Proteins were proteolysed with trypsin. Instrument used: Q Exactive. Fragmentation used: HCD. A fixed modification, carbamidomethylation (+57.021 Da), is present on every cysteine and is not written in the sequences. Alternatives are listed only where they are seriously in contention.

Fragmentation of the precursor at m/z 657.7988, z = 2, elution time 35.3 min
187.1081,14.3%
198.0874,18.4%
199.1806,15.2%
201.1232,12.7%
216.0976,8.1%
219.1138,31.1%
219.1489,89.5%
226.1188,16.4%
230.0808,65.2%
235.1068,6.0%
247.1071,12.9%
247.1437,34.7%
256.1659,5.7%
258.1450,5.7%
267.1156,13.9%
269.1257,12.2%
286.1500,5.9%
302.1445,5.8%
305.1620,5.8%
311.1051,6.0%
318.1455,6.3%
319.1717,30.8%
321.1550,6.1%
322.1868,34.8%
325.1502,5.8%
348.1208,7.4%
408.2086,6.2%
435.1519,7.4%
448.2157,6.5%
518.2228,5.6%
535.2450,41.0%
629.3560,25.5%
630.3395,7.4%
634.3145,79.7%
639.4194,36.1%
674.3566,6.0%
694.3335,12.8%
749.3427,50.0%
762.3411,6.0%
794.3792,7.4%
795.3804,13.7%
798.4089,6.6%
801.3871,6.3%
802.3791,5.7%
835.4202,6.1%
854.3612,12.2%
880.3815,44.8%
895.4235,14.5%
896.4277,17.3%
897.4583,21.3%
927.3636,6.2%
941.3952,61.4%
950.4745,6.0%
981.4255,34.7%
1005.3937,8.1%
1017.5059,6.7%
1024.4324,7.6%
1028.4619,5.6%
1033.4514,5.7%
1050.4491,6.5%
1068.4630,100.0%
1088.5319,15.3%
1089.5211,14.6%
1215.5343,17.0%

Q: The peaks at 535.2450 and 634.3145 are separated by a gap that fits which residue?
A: They sit 99.0695 apart, and that matches valine (V) (residue mass 99.0684).

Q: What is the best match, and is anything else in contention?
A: VFSTMDVSESGR, probability 90%

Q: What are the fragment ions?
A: 319.1717 is y3, 448.2157 is y4, 535.2450 is y5, 634.3145 is y6, 749.3427 is y7, 880.3815 is y8, 981.4255 is y9, 1068.4630 is y10, 1215.5343 is y11, 247.1437 is b2, 302.1445 is y3-NH3, 518.2228 is y5-NH3, 1050.4491 is y10-H2O, 762.3411 is b7-H2O, 219.1489 is a2, 187.1081 is internal VS, 235.1068 is internal FS, 348.1208 is internal TMD, 435.1519 is internal STMD

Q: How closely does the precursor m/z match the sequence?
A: With a calculated m/z of 657.8034, the error comes to -6.9 ppm.

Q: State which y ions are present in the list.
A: y3, y4, y5, y6, y7, y8, y9, y10 and y11.

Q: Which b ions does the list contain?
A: b2.